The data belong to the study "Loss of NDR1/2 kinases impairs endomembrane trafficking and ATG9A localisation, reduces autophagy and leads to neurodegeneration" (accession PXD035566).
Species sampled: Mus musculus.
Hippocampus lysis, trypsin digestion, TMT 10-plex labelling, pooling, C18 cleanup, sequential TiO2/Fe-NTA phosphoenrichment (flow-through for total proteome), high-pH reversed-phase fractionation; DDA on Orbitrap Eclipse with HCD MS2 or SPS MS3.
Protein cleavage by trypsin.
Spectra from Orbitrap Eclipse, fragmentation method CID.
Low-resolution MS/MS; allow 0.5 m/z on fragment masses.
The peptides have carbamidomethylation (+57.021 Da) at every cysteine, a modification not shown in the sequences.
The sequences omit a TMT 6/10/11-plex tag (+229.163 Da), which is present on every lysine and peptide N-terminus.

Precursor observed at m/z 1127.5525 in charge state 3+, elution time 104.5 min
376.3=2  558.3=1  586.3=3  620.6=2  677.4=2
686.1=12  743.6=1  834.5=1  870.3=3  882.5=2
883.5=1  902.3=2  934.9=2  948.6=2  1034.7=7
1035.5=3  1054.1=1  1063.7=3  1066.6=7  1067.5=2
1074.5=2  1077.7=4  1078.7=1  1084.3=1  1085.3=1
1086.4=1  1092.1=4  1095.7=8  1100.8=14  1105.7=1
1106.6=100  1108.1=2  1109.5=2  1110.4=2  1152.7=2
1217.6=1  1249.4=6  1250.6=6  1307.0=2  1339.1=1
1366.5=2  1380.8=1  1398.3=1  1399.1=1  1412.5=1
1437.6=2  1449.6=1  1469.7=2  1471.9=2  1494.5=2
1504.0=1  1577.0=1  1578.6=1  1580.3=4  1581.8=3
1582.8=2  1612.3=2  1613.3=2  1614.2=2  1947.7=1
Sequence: TLNFNEEGDAEEAM(ox)VDNW(diox)RPAQPLK
Reliability: doubtful, 35%
Fragment assignments: y3 at 586.3 | y6 at 882.5 | y9++ at 686.1 | y16++ at 1066.6 | b7 at 1077.7 | b9 at 1249.4 | a8 at 1106.6 | y6 isotope at 883.5 | b7 isotope at 1078.7